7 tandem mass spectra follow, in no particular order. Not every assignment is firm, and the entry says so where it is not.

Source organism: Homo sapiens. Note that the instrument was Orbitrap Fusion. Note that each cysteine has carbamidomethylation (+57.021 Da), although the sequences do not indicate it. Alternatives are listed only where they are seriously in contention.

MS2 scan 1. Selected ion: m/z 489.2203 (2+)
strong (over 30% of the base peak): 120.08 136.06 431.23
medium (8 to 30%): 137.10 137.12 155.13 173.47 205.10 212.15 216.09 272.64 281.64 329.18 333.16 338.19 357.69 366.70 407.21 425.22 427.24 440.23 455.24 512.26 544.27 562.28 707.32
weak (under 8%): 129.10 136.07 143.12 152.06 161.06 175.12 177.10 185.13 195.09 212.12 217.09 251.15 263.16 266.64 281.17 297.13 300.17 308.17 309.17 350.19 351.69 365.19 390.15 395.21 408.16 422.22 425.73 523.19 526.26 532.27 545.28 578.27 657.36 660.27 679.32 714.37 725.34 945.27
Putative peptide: LFGHSGS[Phospho]GK[Label:13C(6)15N(2)]
Confidence: 90%
Other possibilities: LFGHS[Phospho]GSGK[Label:13C(6)15N(2)] (prob. 10%)
Too few site-determining ions to place the modification firmly.
Identified fragments (best match):
120.08  imm(F)
281.64  y6-98^2
440.23  p-98^2
137.12  y1-18
425.22  y5-98
427.24  a4
562.28  y6-98
338.19  y4-98
455.24  b4
212.15  y2
155.13  y1
725.34  b8-98
281.17  y3-98
660.27  y6
300.17  b3-18
523.19  y5

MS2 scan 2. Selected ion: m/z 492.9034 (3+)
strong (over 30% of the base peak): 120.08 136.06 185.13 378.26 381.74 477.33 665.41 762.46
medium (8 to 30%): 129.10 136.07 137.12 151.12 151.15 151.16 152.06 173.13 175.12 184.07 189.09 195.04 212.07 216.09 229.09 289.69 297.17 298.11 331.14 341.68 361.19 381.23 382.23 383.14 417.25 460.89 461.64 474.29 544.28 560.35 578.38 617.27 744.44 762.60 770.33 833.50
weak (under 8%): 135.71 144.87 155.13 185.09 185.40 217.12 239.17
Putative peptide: NNS[Phospho]FTAPSTVGK[Label:13C(6)15N(2)]R[Label:13C(6)15N(4)]
Confidence: 95%
Identified fragments:
762.46  y7
381.74  y7^2
378.26  y3
665.41  y6
477.33  y4
185.13  y1
120.08  imm(F)
578.38  y5
417.25  y8^2
833.50  y8
617.27  b6-98
212.07  b2-17
229.09  b2
289.69  y5^2
298.11  b3-98
189.09  internal-ST
382.23  y7^2 13C
185.09  internal-PS
239.17  y4^2

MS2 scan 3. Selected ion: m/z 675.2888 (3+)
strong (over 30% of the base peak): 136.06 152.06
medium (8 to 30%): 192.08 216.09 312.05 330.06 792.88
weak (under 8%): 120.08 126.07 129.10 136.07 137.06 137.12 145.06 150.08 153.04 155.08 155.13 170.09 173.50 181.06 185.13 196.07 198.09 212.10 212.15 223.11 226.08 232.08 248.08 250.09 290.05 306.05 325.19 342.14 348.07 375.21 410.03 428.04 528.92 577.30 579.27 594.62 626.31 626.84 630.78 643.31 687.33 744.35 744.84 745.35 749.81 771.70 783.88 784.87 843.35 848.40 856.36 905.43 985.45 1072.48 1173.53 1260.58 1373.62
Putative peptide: GSS[Phospho]QPNLSTSHSEQEYGK[Label:13C(6)15N(2)]
Confidence: 85%
Other possibilities: GS[Phospho]SQPNLSTSHSEQEYGK[Label:13C(6)15N(2)] (prob. 15%)
Too few site-determining ions to place the modification firmly.
Identified fragments (best match):
792.88  y14^2
848.40  y7
137.12  y1-18
136.07  imm(Y)
744.35  y13^2
145.06  b2
212.15  y2
375.21  y3
325.19  internal-PNL
687.33  y12^2
1072.48  y9
630.78  y11^2
1260.58  y11
155.13  y1
985.45  y8
1173.53  y10
783.88  y14-18^2
744.84  y13^2 13C
342.14  b4-98

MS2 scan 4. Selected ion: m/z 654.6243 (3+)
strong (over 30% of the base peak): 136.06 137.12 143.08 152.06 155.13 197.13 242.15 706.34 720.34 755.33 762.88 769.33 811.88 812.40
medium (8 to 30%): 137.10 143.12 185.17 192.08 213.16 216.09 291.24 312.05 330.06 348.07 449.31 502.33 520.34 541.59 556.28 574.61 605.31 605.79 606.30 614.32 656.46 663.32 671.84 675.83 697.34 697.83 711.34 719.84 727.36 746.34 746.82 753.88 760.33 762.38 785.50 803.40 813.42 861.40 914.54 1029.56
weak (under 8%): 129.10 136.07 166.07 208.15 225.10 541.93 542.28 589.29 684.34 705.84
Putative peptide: AAVLS[Phospho]DS[Phospho]EDEEK[Label:13C(6)15N(2)]ASAK[Label:13C(6)15N(2)]K[Label:13C(6)15N(2)]
Confidence: 99%
Identified fragments:
137.12  y1-18
242.15  b3
811.88  y14-98^2
143.08  b2
755.33  y13-98^2
155.13  y1
520.34  y5
614.32  y11-98^2
449.31  y4
861.40  y15-98^2
671.84  y12-98^2
656.46  y6
291.24  y2
1029.56  y9
785.50  y7
502.33  y5-18
914.54  y8

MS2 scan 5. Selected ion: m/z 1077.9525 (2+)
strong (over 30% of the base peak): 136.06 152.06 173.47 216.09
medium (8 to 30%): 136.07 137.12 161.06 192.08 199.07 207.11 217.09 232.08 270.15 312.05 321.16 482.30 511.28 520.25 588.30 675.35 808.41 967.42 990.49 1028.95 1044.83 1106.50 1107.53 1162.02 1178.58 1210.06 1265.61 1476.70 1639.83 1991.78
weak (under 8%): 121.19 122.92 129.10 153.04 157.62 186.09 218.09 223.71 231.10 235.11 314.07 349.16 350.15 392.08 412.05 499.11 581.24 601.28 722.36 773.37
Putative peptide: no peptide assigned

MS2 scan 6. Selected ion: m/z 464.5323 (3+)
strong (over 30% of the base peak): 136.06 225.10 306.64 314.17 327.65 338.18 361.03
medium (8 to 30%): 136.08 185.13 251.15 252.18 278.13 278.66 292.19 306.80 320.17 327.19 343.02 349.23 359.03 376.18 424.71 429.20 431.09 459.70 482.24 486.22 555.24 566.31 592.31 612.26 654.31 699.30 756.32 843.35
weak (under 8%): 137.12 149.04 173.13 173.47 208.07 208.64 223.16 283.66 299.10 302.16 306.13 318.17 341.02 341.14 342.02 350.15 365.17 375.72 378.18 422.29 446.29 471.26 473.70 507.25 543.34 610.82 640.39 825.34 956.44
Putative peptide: ISHLSGSGS[Phospho]GDER[Label:13C(6)15N(4)]
Confidence: 98%
Identified fragments:
314.17  y2
338.18  b3
306.64  y6-98^2
612.26  y6-98
185.13  y1
843.35  y9-98
429.20  y3
320.17  b3-18
699.30  y7-98
486.22  y4
278.13  y5-98^2
756.32  y8-98
555.24  y5-98
956.44  y10-98
173.13  a2
350.15  y7-98^2

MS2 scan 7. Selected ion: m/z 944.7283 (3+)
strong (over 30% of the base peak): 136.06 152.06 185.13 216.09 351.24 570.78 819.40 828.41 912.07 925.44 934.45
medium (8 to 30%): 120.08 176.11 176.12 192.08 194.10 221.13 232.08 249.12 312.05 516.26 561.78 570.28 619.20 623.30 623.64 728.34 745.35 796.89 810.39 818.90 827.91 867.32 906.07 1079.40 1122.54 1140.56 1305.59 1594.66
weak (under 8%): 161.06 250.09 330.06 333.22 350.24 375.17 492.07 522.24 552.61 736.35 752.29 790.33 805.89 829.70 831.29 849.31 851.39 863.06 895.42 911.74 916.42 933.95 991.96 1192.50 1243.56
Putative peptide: unidentified